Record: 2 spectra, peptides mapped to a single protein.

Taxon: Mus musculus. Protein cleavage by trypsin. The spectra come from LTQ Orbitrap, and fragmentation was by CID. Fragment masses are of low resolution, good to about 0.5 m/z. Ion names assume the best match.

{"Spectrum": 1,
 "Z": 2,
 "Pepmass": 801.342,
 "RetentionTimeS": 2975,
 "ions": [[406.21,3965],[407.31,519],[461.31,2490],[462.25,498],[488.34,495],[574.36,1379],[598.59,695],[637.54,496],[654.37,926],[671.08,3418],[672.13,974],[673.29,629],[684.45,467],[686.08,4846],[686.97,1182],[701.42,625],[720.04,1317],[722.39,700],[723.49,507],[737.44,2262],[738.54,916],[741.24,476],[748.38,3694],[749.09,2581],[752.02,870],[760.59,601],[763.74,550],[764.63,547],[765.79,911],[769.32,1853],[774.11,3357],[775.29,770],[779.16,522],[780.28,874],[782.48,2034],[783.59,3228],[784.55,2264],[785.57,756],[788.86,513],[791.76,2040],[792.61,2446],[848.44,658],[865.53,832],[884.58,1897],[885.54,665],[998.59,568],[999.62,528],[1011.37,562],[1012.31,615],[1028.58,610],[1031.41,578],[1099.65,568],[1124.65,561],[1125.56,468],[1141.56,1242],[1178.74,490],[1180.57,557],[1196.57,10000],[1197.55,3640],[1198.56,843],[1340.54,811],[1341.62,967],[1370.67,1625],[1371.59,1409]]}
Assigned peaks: 461.31 y5, 574.36 y6, 737.44 y7, 884.58 y8, 998.59 y9, 1099.65 y10, 1196.57 y11, 686.08 y12 2+, 406.21 b3, 865.53 b7, 1028.58 b8, 1141.56 b9, 1178.74 y11-H2O, 701.42 b6-NH3, 848.44 b7-NH3, 1011.37 b8-NH3, 1124.65 b9-NH3, 1180.57 b10-H2O, 1370.67 y12 or b12, 792.61 p-H2O 2+, 407.31 b3 isotope, 462.25 y5 isotope, 738.54 y7 isotope, 885.54 y8 isotope, 1125.56 b9-NH3 isotope, 1197.55 y11 isotope
What it could be:
#1 C[Carbamidomethyl]AC[Propionamide]PTNFYLGGDGR [0.90]

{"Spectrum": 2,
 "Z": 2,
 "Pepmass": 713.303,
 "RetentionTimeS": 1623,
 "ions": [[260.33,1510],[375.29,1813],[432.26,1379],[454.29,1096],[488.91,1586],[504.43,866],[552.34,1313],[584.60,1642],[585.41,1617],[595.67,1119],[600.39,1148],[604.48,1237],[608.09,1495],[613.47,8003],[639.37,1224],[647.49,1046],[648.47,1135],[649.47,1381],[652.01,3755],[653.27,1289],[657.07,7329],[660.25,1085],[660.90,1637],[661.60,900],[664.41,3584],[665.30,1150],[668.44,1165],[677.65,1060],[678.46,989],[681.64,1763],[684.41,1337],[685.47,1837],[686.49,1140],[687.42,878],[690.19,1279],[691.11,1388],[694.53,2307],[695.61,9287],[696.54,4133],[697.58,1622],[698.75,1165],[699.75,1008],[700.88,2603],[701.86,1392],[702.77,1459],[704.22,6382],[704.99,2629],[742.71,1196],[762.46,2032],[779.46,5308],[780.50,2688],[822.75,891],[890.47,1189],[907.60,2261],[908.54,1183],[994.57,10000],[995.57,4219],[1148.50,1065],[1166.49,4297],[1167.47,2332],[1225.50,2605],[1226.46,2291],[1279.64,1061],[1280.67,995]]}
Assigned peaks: 260.33 y2, 375.29 y3, 504.43 y4, 664.41 y5, 779.46 y6, 907.60 y7, 454.29 y7 2+, 994.57 y8, 1225.50 y10, 613.47 y10 2+, 657.07 y11 2+, 432.26 b4, 762.46 b7, 1166.49 b10, 1279.64 b11, 890.47 y7-NH3, 1148.50 b10-H2O, 704.22 p-H2O 2+, 665.30 y5 isotope, 780.50 y6 isotope, 908.54 y7 isotope, 995.57 y8 isotope, 1167.47 b10 isotope, 1226.46 y10 isotope, 1280.67 b11 isotope
What it could be:
#1 LSGC[Propionamide]SQDC[Carbamidomethyl]EDLK [0.90]

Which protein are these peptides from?
Prolow-density lipoprotein receptor-related protein 1 (Lrp1, Q91ZX7).